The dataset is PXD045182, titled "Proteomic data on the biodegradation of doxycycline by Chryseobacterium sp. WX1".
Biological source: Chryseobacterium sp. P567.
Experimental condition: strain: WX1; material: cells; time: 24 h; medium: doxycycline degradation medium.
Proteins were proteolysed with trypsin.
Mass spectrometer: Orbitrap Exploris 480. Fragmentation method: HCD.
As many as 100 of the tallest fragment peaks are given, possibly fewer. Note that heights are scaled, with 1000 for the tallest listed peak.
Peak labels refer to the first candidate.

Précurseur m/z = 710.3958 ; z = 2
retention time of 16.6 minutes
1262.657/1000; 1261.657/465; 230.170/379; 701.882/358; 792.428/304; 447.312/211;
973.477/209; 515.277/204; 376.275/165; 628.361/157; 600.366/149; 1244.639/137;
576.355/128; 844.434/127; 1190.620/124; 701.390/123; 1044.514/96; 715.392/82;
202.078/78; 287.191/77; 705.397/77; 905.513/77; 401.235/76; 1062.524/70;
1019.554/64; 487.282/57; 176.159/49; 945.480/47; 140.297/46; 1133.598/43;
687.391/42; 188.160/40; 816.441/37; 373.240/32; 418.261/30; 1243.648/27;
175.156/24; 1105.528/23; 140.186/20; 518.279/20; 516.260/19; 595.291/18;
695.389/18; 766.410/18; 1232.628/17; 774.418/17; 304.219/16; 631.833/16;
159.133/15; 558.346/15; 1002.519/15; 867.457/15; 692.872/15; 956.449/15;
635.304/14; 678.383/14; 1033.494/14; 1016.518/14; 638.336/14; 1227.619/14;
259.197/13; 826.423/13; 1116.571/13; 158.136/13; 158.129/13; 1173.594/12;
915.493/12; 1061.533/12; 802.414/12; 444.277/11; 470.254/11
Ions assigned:
376.275 → y1
447.312 → y2
576.355 → y3
705.397 → y4
792.428 → y5
905.513 → y6
1019.554 → y7
1133.598 → y8
287.191 → b1
401.235 → b2
515.277 → b3
628.361 → b4
715.392 → b5
844.434 → b6
973.477 → b7
1044.514 → b8
558.346 → y3-18
687.391 → y4-18
774.418 → y5-18
1116.571 → y8-17
826.423 → b6-18
956.449 → b7-17
259.197 → a1
373.240 → a2
487.282 → a3
600.366 → a4
816.441 → a6
945.480 → a7
1016.518 → a8
701.390 → p-18^2+
701.882 → p-17^2+
230.170 → whole tag
ID: (tmt)-GNNISEEAK(tmt) (99%)
Mass error: -0.0 ppm | Share of listed intensity explained: 58% | Observed mass: 1418.777 Da | Termini: one end was not made by the enzyme